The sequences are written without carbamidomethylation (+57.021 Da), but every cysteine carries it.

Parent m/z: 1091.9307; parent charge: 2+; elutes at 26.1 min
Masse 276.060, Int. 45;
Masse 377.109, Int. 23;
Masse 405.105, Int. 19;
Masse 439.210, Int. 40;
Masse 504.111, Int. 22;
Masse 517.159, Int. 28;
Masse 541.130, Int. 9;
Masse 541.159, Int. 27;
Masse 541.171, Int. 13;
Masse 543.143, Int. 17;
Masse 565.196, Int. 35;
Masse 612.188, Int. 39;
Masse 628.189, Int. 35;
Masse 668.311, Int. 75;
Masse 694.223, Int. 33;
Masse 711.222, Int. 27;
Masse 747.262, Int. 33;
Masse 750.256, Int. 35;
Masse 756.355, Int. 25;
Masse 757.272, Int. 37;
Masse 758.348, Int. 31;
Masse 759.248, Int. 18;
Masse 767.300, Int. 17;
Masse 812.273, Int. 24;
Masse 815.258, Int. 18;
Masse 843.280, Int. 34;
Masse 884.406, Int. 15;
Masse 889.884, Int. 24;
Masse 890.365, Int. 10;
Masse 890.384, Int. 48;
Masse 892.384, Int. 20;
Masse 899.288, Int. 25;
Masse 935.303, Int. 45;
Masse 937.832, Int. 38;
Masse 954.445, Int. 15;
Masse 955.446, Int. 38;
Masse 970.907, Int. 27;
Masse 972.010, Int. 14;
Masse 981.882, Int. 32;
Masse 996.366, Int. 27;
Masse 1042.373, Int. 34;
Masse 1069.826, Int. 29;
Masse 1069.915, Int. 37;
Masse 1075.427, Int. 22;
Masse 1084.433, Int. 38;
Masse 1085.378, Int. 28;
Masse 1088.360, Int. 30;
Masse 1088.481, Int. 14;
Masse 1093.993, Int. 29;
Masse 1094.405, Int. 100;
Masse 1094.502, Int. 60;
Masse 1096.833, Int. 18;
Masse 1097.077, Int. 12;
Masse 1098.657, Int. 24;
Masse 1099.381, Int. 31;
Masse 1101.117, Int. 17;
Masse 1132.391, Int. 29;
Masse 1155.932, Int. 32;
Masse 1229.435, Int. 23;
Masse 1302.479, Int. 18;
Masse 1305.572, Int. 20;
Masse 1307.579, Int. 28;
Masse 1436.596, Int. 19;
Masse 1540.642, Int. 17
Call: EDCPGSTMGYMAQSTQYEK
Conf.: 70%
Observed mass: 2181.847 Da
Ion assignments: [(439.210, "y3"), (668.311, "y5"), (954.445, "y8"), (1305.572, "y11"), (1436.596, "y12"), (889.884, "y16 2+"), (405.105, "b3"), (747.262, "b7"), (935.303, "b9"), (1229.435, "b11"), (541.171, "b5-H2O"), (628.189, "b6-H2O"), (377.109, "a3"), (890.384, "y16 2+ M+1")]

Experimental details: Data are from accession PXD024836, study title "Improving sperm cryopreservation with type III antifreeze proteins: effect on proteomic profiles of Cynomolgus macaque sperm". Experimental condition: organism: Macaca fascicularis; material: sperm. Digestion enzyme: trypsin. Measurements were performed with timsTOF Pro as the instrument.